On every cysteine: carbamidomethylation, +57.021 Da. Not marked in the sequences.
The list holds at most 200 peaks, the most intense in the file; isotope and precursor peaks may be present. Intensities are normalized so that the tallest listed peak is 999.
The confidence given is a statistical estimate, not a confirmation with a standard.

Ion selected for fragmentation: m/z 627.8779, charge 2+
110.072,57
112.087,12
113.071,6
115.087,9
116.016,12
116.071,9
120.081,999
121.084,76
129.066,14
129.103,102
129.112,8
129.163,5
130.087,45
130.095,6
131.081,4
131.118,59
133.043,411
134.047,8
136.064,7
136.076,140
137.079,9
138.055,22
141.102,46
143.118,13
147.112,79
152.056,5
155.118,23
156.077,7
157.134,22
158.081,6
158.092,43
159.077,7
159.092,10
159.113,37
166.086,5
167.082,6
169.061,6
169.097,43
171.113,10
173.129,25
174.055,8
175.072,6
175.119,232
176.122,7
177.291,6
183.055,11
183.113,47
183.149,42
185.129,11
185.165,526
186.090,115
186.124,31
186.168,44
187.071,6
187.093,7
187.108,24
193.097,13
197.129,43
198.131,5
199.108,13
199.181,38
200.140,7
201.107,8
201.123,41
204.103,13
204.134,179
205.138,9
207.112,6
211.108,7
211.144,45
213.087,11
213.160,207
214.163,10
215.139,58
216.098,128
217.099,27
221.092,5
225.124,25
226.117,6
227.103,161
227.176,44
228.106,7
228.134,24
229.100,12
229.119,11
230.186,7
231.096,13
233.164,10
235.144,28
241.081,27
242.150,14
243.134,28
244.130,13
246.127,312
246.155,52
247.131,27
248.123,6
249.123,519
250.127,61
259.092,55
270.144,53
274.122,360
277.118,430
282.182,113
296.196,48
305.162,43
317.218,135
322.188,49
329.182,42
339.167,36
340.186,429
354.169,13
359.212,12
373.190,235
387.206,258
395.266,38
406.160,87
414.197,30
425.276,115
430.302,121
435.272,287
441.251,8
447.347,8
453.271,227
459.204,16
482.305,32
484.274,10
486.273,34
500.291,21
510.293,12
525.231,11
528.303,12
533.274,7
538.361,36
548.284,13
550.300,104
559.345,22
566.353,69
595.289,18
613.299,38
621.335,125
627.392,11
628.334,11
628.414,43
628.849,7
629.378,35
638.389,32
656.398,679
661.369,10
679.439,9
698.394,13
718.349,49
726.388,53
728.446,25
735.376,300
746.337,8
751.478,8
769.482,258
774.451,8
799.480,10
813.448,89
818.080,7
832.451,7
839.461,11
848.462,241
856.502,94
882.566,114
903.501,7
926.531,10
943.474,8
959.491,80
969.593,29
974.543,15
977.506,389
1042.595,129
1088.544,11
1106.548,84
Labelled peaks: 129.103: y1-H2O | 130.087: y1-NH3 | 133.043: C(cam) immonium | 134.047: C(cam) immonium 13C | 147.112: y1 | 185.165: a2 | 186.124: y2-H2O | 186.168: a2 13C | 187.108: y2-NH3 | 204.134: y2 | 205.138: y2 13C | 213.160: b2 | 214.163: b2 13C | 317.218: y3 | 340.186: int. LPE | 373.190: b3 | 387.206: int. LCL | 430.302: y4 | 453.271: int. LLPE | 486.273: b4 | 500.291: int. LCLL | 510.293: int. PELIG | 559.345: y5 | 638.389: y6-H2O | 656.398: y6 | 751.478: y7-H2O | 769.482: y7 | 882.566: y8 | 1042.595: y9
Proposed peptide: VLCLLPELIGK (very high)
Formula: C58H103N13O15S | Precursor mass error: -0.4 ppm | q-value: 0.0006 | Residues whose order the peaks leave open: V1-L2

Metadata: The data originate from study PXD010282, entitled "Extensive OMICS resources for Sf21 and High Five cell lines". Organisms in this study: Spodoptera frugiperda and Trichoplusia ni. Sample details: strain: Sf21; material: cells; extract: tryptic peptides, high pH reversed-phase prefractionated; method: MaxQuant Andromeda peak list, HCD FTMS. Proteolytic enzyme: trypsin. Charge deconvolution was applied to those fragments whose charge was readable.